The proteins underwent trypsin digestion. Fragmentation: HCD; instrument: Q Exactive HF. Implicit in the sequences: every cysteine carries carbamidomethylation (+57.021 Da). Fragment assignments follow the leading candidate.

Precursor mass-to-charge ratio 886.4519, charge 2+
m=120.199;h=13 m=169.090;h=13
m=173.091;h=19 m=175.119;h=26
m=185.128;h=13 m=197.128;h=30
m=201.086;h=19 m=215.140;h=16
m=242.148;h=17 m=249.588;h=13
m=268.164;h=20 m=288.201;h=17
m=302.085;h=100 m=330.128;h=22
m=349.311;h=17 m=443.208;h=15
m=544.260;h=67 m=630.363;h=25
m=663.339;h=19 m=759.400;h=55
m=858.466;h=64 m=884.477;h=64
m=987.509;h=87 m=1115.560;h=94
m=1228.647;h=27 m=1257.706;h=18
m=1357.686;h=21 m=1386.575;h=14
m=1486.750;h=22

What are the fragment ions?
1115.560 = y9, 987.509 = y8, 544.260 = b5, 858.466 = y7, 759.400 = y6, 197.128 = b2-H2O, 1228.647 = y10, 175.119 = y1, 630.363 = y5, 330.128 = int. AEE, 1486.750 = y12, 1357.686 = y11, 268.164 = b3-H2O, 201.086 = int. AE, 173.091 = int. TA, 288.201 = y2, 242.148 = int. LQ, 215.140 = b2

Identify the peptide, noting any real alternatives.
ITAEELQEVENDLIR [90%]

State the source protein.
5-methyltetrahydropteroyltriglutamate--homocysteine methyltransferase (BSQ49_09375, A0A3S6QQL4, Liquorilactobacillus hordei), residues 34 to 48.

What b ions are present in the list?
b2 and b5.

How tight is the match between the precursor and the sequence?
The computed m/z is 886.4573; the error is therefore -6.0 ppm.

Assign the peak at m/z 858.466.
The signal at m/z 858.466 corresponds to y7, namely the last 7 residues (VENDLIR), charge 1+.